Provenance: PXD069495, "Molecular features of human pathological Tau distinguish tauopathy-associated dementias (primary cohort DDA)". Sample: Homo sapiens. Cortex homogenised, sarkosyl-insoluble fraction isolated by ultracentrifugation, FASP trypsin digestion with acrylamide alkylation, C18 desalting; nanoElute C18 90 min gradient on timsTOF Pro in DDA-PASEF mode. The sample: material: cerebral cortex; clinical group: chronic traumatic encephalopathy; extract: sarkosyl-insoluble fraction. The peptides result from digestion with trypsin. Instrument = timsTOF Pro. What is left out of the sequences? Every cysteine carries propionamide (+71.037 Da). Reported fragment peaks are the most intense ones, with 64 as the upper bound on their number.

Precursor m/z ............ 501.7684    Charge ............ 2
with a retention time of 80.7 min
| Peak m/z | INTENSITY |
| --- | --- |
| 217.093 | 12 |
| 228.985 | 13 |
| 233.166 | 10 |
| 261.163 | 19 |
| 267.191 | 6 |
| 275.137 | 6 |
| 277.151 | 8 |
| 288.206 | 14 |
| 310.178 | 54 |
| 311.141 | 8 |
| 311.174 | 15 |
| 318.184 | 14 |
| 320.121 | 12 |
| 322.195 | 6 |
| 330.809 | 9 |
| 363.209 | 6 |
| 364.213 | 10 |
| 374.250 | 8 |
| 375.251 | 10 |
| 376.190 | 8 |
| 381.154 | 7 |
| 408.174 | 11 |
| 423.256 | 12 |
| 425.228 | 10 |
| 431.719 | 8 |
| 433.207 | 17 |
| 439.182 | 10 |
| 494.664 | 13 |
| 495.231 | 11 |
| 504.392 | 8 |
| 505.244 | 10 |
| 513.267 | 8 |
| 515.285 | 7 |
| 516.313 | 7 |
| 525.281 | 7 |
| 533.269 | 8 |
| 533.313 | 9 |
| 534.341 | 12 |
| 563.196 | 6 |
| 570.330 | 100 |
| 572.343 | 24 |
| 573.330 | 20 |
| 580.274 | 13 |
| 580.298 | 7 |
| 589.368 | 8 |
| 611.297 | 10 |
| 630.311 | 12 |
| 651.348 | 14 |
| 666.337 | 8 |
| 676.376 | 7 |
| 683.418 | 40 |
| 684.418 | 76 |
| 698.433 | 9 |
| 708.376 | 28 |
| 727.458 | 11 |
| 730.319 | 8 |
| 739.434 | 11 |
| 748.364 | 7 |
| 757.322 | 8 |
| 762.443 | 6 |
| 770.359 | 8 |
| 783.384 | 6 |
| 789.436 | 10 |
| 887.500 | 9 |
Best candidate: DGFLFLYK (near certain)
Mods: none
Monoisotopic mass: 1001.5222 Da
Bond coverage: 5 of 7
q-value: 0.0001
Species: Homo sapiens
Assigned peaks: y4 570.330; y2 310.178; y5 683.418; b4 433.207; b5 580.274; y3 423.256; b3 320.121; y7 887.500; y4-NH3++ 277.151